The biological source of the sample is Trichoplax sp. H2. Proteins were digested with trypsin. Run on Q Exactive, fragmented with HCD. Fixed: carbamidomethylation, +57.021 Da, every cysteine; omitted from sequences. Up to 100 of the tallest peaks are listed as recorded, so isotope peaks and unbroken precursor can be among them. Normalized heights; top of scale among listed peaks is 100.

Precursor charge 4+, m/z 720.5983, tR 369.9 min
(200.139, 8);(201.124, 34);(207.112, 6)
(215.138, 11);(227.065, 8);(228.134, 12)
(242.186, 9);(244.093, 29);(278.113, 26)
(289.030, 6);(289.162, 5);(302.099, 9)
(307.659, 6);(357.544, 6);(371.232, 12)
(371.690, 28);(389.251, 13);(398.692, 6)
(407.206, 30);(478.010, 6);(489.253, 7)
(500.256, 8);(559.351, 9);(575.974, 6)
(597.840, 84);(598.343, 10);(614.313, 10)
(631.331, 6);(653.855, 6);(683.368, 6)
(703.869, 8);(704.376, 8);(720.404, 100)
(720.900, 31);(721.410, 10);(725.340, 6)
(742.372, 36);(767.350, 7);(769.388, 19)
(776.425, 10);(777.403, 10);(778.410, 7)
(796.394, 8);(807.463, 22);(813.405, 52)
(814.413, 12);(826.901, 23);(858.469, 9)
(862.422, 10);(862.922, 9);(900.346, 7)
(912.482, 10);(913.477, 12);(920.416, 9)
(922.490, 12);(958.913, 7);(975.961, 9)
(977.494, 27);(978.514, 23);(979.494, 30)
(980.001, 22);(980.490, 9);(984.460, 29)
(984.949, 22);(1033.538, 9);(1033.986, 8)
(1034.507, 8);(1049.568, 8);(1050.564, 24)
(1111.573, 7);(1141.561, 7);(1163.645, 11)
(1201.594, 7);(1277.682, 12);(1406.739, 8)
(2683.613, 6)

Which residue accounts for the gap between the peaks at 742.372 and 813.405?
The difference is 71.033, which corresponds to alanine (A), residue mass 71.037.

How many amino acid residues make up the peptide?
The peptide has 25 residues.

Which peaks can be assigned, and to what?
y3 at 389.251 | y5 at 559.351 | y7 at 807.463 | y8 at 922.490 | y9 at 1050.564 | y10 at 1163.645 | y11 at 1277.682 | y12 at 1406.739 | y12^2+ at 703.869 | y13^2+ at 769.388 | y14^2+ at 826.901 | y15^2+ at 862.422 | y17^2+ at 984.460 | y18^2+ at 1033.986 | b2 at 242.186 | b3 at 371.232 | b5 at 614.313 | b5^2+ at 307.659 | b6 at 742.372 | b6^2+ at 371.690 | b7 at 813.405 | b7^2+ at 407.206 | b8 at 912.482 | y9-NH3 at 1033.538 | y17-NH3^2+ at 975.961 | b6-NH3 at 725.340 | b7-NH3 at 796.394 | b7-NH3^2+ at 398.692 | int(NI-CO) at 200.139 | int(NI) at 228.134 | int(DQ) at 244.093 | int(DAD) at 302.099 | y12^2+ isotope at 704.376 | b7 isotope at 814.413 | y15^2+ isotope at 862.922

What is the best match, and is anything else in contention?
KLEDQQAVEDADMENIQDTFGINKK
Estimated probability: 99%

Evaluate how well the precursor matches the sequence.
Error -0.5 ppm vs. calculated m/z 720.5986.

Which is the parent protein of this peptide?
Eukaryotic translation initiation factor 3 subunit J (TRIADDRAFT_54369, B3RRU4, Trichoplax adhaerens), residues 97 to 121.

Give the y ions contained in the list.
y3, y5, y7, y8, y9, y10, y11, y12, y13, y14, y15, y17 and y18.

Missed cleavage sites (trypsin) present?
2 (after K1 and K24).